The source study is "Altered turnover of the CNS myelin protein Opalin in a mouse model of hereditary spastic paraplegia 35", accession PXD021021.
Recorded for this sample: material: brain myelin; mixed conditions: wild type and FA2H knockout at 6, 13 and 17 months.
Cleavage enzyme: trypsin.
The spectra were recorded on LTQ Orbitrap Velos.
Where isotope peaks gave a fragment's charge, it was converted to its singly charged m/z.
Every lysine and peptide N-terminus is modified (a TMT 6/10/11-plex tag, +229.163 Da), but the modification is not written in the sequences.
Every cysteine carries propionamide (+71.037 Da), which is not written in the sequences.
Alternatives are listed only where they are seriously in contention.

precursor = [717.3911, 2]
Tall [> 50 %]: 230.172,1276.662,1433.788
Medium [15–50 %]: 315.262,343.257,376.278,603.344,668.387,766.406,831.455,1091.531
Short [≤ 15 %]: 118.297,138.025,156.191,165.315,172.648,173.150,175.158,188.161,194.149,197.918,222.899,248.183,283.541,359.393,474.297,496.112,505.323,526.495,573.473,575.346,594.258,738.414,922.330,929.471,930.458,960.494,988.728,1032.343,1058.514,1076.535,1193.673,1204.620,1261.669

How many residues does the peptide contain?
Residues: 7.

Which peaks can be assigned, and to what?
y1 +K 376.278; y2 +E 505.323; y3 +Y 668.387; y4 +Y 831.455; y5 +E 960.494; y6 +M 1091.531; b1 +I 343.257; b2 +M 474.297; b3 +E 603.344; b4 +Y 766.406; b5 +Y 929.471; b6 +E 1058.514; a1 315.262; a3 575.346; a4 738.414; p 1433.788; cleaved tag 230.172

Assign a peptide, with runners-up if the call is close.
#1 IMEYYEK (prob. 99%)

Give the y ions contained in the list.
y1, y2, y3, y4, y5 and y6.

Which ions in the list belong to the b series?
b1, b2, b3, b4, b5 and b6.